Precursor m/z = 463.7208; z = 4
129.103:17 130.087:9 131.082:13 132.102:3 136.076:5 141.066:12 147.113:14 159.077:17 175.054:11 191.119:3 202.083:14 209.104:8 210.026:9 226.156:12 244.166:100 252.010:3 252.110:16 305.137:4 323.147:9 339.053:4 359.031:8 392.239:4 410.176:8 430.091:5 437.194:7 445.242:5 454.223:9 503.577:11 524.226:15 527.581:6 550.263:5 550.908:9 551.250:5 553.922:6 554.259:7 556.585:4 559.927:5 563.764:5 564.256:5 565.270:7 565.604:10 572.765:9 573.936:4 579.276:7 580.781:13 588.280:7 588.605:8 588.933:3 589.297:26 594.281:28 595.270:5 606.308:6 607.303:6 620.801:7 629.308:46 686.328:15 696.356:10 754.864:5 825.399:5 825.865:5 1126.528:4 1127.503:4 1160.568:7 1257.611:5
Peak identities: y1 (132.102) | y10 (1160.568) | y10++ (580.781) | y11 (1257.611) | y11++ (629.308) | y12++ (686.328) | y13++ (754.864) | y13+++ (503.577) | y15+++ (565.270) | y16+++ (594.281) | b2 (159.077) | y11-NH3++ (620.801) | b2-H2O (141.066) | a2 (131.082) | internal NAH (323.147) | internal NAHN (437.194) | y15+++ M+1 (565.604)
Peptide call: ASNAHNPPSDRDKESNI, strong, 90%
Chemical formula: C74H118N26O30
Calculated monoisotopic mass: 1850.8507 Da
Intensity explained: 32%
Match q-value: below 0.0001
Neutral mass: 1850.854 Da
Residues whose order the peaks leave open: N3-A4, P8-N16

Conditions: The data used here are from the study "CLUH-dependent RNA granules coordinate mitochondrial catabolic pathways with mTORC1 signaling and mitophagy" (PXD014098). Taxonomy: Mus musculus. The sample: material: primary hepatocytes; genotype: liver-specific Cluh knockout. Proteins were proteolysed with trypsin. Fragmentation by HCD; spectra measured on Q Exactive.